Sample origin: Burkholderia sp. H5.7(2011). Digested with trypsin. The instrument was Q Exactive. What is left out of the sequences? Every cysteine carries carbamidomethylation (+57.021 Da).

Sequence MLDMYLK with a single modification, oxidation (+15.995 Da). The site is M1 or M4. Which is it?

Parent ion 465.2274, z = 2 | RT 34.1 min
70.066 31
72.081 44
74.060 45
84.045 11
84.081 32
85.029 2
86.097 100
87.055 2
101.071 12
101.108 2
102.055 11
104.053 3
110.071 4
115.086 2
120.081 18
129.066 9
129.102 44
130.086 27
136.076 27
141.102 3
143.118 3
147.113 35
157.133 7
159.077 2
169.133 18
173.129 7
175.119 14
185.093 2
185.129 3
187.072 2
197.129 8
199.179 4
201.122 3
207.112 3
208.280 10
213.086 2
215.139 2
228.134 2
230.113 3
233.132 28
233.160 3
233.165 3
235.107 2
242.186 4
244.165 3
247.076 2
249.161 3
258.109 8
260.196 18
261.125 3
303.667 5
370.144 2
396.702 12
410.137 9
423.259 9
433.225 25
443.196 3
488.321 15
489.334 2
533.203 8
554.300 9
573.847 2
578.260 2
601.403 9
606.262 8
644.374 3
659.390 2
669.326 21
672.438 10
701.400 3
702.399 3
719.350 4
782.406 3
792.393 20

Site assignment: M1 (M(+15.99)LDMYLK). Localization to M1 is in line with y4 at 554.300, y5 at 669.326 and y6 at 782.406; localization to M4 is not.

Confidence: high, 99%
Peaks accounted for: 84.081 Imm-K-NH3, 86.097 Imm-L/I, 101.108 Imm-K, 104.053 Imm-M, 129.102 y1-H2O, 130.086 y1-NH3, 136.076 Imm-Y, 147.113 y1, 197.129 b2-CH4SO, 233.132 a2, 242.186 y2-H2O, 260.196 y2, 261.125 b2, 410.137 int(DMY), 423.259 y3, 433.225 precursor-CH4SO++, 443.196 b4-CH4SO, 554.300 y4, 669.326 y5, 782.406 y6